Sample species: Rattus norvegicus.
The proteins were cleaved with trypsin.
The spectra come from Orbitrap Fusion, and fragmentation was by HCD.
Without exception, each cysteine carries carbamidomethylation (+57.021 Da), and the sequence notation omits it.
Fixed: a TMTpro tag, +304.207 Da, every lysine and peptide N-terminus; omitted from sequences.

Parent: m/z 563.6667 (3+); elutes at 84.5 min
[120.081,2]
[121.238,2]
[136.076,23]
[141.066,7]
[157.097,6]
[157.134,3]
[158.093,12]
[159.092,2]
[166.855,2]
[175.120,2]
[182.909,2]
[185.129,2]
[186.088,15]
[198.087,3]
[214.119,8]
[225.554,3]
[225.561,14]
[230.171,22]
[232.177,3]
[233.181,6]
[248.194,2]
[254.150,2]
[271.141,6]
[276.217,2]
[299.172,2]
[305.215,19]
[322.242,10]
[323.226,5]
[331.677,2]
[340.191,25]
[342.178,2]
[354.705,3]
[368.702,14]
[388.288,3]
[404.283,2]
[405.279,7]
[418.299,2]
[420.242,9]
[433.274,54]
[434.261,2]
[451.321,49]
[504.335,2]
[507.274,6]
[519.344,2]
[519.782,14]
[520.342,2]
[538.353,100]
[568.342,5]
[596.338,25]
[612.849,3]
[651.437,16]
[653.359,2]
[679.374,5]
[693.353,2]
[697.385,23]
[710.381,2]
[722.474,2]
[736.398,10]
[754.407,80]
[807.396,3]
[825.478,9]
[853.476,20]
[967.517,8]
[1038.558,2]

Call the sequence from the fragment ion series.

The precursor sits at m/z 563.6667 with charge 3+, so the neutral mass is 1687.978 Da.

With water plus a proton (19.018) as the starting point, the y ladder from the C-terminus reads:
y1 451.321: +432.303 = K(+304.21)
y2 538.353: +87.032 = S
y3 651.437: +113.084 = L/I
y4 722.474: +71.037 = A
From the last y ion to the whole peptide (MH+): 966.51 = a stretch of undetermined residues

We read the b series from the N-terminus, starting from a proton (1.007):
b1 433.274: +432.267 = Q with the terminal +304.21
b2 596.338: +163.064 = Y
b3 697.385: +101.047 = T
b4 754.407: +57.022 = G
b5 853.476: +99.069 = V
b6 967.517: +114.041 = N
b7 1038.558: +71.041 = A
End of the b ladder to MH+ - H2O: 632.42 = a stretch of undetermined residues

Peptide match QYTGVNAISK; calc. mass 1687.975 Da. Note that the steps do not separate L from I.

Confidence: very strong, 99%
Ion assignments: 451.321: y1, 538.353: y2, 651.437: y3, 722.474: y4, 433.274: b1, 596.338: b2, 697.385: b3, 754.407: b4, 853.476: b5, 967.517: b6, 1038.558: b7, 520.342: y2-H2O, 679.374: b3-H2O, 736.398: b4-H2O, 405.279: a1, 568.342: a2, 825.478: a5, 157.097: int(GV), 157.134: int(AI-CO), 158.093: int(NA-CO), 185.129: int(AI), 186.088: int(NA), 214.119: int(VN), 271.141: int(GVN), 299.172: int(NAI), 342.178: int(GVNA), 136.076: imm(Y), 305.215: intact tag